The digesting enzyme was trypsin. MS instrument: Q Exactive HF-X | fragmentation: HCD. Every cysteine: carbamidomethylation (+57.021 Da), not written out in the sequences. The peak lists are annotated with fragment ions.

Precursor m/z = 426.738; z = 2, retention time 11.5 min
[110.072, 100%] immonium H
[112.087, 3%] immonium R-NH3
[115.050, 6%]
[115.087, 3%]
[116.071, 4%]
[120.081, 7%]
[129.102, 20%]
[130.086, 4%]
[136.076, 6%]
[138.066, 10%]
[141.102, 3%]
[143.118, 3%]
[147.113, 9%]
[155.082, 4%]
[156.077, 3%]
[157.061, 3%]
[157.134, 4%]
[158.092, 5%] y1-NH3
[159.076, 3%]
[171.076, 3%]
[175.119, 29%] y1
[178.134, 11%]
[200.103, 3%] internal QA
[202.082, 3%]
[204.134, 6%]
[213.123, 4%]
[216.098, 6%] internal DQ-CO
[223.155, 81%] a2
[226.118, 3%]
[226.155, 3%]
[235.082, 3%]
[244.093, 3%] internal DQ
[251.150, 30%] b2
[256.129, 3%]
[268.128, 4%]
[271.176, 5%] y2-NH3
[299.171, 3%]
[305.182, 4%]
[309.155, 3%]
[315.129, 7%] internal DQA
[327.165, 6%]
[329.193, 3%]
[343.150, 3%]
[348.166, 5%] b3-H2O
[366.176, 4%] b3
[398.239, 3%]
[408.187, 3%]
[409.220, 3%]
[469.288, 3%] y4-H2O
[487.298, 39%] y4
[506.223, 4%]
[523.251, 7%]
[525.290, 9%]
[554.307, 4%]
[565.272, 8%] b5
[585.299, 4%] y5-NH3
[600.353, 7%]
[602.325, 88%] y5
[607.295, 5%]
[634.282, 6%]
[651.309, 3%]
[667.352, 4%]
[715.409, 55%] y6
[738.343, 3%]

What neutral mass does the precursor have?
851.461 Da, the result of (m/z minus 1.00728) times 2.

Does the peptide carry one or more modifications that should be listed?
No modifications to list.

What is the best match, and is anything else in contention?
{"HIDQAIR": 0.99}

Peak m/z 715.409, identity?
Identity of m/z 715.409: y6 - the last 6 residues (IDQAIR), charge 1+.

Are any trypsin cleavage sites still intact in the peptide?
It has none.